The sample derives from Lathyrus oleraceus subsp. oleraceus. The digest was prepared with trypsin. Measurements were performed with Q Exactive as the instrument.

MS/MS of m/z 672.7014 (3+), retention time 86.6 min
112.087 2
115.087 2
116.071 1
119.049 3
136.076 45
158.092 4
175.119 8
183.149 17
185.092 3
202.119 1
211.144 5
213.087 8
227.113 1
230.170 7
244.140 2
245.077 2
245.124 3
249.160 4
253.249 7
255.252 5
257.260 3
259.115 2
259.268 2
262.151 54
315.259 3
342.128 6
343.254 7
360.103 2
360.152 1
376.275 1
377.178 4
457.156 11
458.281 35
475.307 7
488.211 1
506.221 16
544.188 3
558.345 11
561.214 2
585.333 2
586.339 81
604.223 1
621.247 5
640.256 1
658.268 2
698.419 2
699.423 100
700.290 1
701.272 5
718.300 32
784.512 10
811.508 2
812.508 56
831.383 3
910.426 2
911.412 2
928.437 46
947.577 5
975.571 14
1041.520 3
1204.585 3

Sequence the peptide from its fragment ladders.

Precursor record: m/z 672.7014 | charge 3+ | neutral mass 2015.082 Da.

We read the y series from the C-terminus, starting from water plus a proton (19.018):
y1 175.119: +156.101 = R
y2 262.151: +87.032 = S
y3 377.178: +115.027 = D
y4 506.221: +129.043 = E
y5 621.247: +115.026 = D
y6 718.300: +97.053 = P
y7 831.383: +113.083 = L/I
y8 928.437: +97.054 = P
y9 1041.520: +113.083 = L/I
y10 1204.585: +163.065 = Y
Subtract the last y ion from the whole peptide (MH+): 811.50 = residues not identified by this step

b series read N-terminus first; origin at a proton (1.007):
b1 343.254: +342.247 = L/I with the terminal +229.16
b2 458.281: +115.027 = D
b3 586.339: +128.058 = Q
b4 699.423: +113.084 = L/I
b5 812.508: +113.085 = L/I
b6 975.571: +163.063 = Y

Peptide match (tmt)-LDQLIYIPLPDEDSR; calc. mass 2015.078 Da. Note that the steps do not separate L from I.

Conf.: confident
Annotated peaks: immonium R-NH3 (112.087) | immonium Y (136.076) | y1-NH3 (158.092) | y1 (175.119) | internal IP-CO (183.149) | internal PD-CO (185.092) | internal IP (211.144) | internal PD (213.087) | tag ion (230.170) | y2-H2O (244.140) | internal DE (245.077) | y2-NH3 (245.124) | y2 (262.151) | a1 (315.259) | internal PDE (342.128) | b1 (343.254) | internal DED (360.103) | y3-NH3 (360.152) | y3 (377.178) | internal PDED (457.156) | b2 (458.281) | y4-H2O (488.211) | y4 (506.221) | internal PDEDS (544.188) | a3 (558.345) | b3 (586.339) | y5-NH3 (604.223) | y5 (621.247) | b4 (699.423) | y6-H2O (700.290) | y6-NH3 (701.272) | y6 (718.300) | a5 (784.512) | b5 (812.508) | y7 (831.383) | y8-H2O (910.426) | y8-NH3 (911.412) | y8 (928.437) | a6 (947.577) | b6 (975.571) | y9 (1041.520) | y10 (1204.585)